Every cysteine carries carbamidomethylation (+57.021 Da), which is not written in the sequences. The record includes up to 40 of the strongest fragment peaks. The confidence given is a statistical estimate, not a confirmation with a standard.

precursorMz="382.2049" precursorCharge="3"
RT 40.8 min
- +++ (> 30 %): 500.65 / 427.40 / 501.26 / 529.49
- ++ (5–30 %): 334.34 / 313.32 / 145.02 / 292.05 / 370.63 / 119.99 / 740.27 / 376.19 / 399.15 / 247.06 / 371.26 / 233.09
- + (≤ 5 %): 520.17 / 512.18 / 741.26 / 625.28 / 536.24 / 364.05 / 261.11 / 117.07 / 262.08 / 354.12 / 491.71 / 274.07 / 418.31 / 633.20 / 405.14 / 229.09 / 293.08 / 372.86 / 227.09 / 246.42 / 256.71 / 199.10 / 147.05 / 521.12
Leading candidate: SGFIDLLHDK
Match confidence: 0.99
Mods: none | Molecular formula: C52H81N13O16 | Precursor mass error: +0.4 ppm | Bonds covered: 8 of 9 | Order not shown by the fragments: H8-D9
Peak identities: 147.05 -> y1 +K; 399.15 -> y3 +HD; 512.18 -> y4 +L; 625.28 -> y5 +L; 313.32 -> y5^2+; 740.27 -> y6 +D; 370.63 -> y6^2+; 427.40 -> y7^2+ +I; 500.65 -> y8^2+ +F; 334.34 -> y8^3+; 529.49 -> y9^2+ +G; 145.02 -> b2 +SG; 292.05 -> b3 +F; 405.14 -> b4 +I; 520.17 -> b5 +D; 633.20 -> b6 +L; 418.31 -> y7-H2O^2+; 274.07 -> b3-H2O; 117.07 -> a2; 376.19 -> p-H2O^3+; 119.99 -> immonium F; 521.12 -> b5 iso1; 741.26 -> y6 iso1

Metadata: Recorded for this sample: run type: standard; material: synthetic tryptic peptide pool. Instrument: Orbitrap Fusion ETD (fragmentation by CID). Expect fragment mass errors of up to 0.5 m/z. No biological sample was used; the peptides were synthesised.